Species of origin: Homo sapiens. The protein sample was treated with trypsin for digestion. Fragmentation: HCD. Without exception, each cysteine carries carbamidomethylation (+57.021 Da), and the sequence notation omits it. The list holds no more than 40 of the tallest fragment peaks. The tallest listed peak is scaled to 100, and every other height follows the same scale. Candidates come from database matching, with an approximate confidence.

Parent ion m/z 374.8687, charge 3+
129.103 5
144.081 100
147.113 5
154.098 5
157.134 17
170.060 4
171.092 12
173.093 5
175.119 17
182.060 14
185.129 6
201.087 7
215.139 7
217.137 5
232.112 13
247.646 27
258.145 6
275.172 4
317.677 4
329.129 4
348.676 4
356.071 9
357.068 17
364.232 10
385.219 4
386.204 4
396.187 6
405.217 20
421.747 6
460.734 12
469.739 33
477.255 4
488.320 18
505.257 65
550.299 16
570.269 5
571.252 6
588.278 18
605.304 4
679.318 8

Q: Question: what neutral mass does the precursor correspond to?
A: With 1.00728 as the proton mass, (m/z − 1.00728) × 3 = 1121.584 Da.

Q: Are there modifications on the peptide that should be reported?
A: No, nothing to report.

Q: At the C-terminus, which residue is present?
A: It is arginine (R).

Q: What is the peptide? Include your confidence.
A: LAELSDYRR - almost certain

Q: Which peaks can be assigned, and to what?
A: {"a2": 157.134, "y1": 175.119, "b2": 185.129, "y3²⁺": 247.646, "y5²⁺": 348.676, "y6²⁺": 405.217, "y7-H2O²⁺": 460.734, "y7²⁺": 469.739, "y3-NH3": 477.255, "y8²⁺": 505.257, "y5-NH3": 679.318}

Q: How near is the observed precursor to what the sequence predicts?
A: The error is +1.2 ppm relative to the theoretical m/z of 374.8683.

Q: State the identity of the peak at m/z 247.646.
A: Ion y3²⁺ is the peak at m/z 247.646: the last 3 residues (YRR), charge 2+.